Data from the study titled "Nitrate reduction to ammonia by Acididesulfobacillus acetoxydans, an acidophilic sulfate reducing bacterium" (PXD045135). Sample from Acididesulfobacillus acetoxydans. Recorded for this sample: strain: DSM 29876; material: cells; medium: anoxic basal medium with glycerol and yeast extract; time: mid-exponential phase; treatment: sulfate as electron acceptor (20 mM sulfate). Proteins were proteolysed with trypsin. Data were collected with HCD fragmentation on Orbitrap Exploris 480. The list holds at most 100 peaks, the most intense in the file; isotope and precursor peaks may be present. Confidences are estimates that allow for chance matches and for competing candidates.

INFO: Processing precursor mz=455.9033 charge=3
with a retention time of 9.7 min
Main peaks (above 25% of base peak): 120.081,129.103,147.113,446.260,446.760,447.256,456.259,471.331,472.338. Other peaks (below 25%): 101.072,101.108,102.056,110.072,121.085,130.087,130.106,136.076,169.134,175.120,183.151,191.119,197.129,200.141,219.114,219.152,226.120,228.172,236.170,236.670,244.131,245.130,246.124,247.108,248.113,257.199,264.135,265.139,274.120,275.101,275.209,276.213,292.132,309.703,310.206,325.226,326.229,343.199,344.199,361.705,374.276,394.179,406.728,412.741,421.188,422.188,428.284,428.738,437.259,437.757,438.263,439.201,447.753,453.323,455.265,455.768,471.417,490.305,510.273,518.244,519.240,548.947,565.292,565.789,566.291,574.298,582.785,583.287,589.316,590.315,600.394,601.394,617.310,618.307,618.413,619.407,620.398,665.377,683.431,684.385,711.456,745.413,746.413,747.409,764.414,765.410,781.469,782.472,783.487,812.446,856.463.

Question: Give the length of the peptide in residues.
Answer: 11 residues long.

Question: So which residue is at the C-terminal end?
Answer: The residue is lysine (K).

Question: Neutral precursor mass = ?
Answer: Result 1364.688 Da; calc: (m/z − 1.00728) × 3.

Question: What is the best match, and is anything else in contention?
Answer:
* AFQYSSHERLK (confidence 99%)

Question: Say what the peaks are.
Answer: Imm-Q 101.07, Imm-K 101.11, Imm-E 102.06, Imm-H 110.07, Imm-F 120.08, Imm-F 13C 121.09, y1-H2O 129.10, y1-NH3 130.09, y1-H2O 13C 130.11, Imm-Y 136.08, y1 147.11, a2 191.12, y3-NH3 2+ 200.14, b2 219.11, y7 2+ 428.74, y8 2+ 510.27, y9-H2O 2+ 565.29, y9-NH3 2+ 565.79, y9-NH3 2+ 13C 566.29, y9 2+ 574.30, y5-NH3 665.38, y7 856.46
Probable second peptide in the scan: QYFPVKK [z=2] - y2 275.21, b2 292.13, y3 374.28, b3 439.20, y4 471.33, y6 781.47